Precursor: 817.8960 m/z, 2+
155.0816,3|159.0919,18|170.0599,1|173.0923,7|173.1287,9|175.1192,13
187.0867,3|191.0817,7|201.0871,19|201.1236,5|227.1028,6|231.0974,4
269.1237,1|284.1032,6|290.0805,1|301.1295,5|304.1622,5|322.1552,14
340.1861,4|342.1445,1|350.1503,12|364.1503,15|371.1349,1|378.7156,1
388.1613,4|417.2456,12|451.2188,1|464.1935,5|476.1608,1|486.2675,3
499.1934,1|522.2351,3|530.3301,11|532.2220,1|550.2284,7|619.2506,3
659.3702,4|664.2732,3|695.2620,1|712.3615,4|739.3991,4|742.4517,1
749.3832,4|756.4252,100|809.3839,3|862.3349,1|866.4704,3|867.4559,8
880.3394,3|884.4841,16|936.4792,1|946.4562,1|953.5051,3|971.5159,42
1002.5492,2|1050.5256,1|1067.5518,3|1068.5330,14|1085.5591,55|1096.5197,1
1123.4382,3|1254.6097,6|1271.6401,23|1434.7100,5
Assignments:
y(6) 756.4252
y(9) 1085.5591
y(8) 971.5159
y(10) 1271.6401
b(2) 201.0871
imm(W) 159.0919
y(7) 884.4841
b(3) 364.1503
y(9)-NH3 1068.5330
int(YW-CO) 322.1552
y(1) 175.1192
y(3) 417.2456
int(YW) 350.1503
y(4) 530.3301
y(7)-NH3 867.4559
a(2) 173.0923
b(4) 550.2284
int(PE) 227.1028
y(10)-NH3 1254.6097
int(YWN) 464.1935
y(2) 304.1622
int(WN) 301.1295
y(11) 1434.7100
int(PEI) 340.1861
y(6)-NH3 739.3991
int(WNS) 388.1613
y(5) 659.3702
a(4) 522.2351
y(7)-H2O 866.4704
b(5) 664.2732
y(9)-H2O 1067.5518
y(8)-H2O 953.5051
p-NH3++ 809.3839
b(7)-NH3 862.3349
b(4)-H2O 532.2220
y(6)++ 378.7156
Best candidate: AEYWNSQPEILER
Reliability: 0.99
Modifications: none | Chemical formula: C73H107N19O24 | Mass error: +2.3 ppm | Matched intensity: 86% | Cleavages seen: 11 of 12 | Order not shown by the fragments: A1-E2

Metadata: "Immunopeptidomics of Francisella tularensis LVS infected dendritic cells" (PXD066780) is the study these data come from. The peptides were analyzed without enzymatic digestion. Acquired on Q Exactive.